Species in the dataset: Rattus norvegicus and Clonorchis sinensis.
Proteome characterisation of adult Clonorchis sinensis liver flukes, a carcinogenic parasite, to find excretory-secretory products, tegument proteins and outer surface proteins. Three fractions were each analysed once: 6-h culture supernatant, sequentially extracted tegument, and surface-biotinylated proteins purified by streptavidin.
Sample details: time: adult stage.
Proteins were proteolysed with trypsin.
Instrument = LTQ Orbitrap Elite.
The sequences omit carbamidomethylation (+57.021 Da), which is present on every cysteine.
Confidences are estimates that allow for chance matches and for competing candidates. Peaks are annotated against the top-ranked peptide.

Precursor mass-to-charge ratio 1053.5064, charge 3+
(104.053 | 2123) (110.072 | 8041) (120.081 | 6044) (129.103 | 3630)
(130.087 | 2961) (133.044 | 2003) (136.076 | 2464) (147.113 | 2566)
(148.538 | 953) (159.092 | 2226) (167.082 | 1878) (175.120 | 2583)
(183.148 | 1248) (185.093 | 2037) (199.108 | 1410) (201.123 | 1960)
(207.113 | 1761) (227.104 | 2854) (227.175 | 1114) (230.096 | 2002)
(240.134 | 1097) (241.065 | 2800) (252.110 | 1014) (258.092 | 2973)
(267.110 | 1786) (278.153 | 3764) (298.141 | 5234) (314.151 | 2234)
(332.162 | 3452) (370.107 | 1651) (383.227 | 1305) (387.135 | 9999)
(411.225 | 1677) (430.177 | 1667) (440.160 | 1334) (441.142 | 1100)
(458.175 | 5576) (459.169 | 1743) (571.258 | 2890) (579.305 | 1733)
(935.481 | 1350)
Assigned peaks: 147.113 [y1 +K]; 278.153 [y2 +M]; 258.092 [b2 +CP]; 387.135 [b3 +E]; 458.175 [b4 +A]; 571.258 [b5 +L]; 129.103 [y1-H2O]; 130.087 [y1-NH3]; 440.160 [b4-H2O]; 133.044 [a1]; 230.096 [a2]; 430.177 [a4]; 167.082 [PS-H2O internal]; 185.093 [PS internal]; 199.108 [PE-CO internal]; 201.123 [SI internal]; 227.104 [PE internal]; 267.110 [HE internal]; 298.141 [PEA internal]; 314.151 [PSF-H2O internal]; 332.162 [PSF internal]; 411.225 [PEAL internal]; 104.053 [immonium M]; 110.072 [immonium H]; 120.081 [immonium F]
Proposed sequence: CPEALFQPSFLGMESSGIHETTFNSIMK (prob. 55%)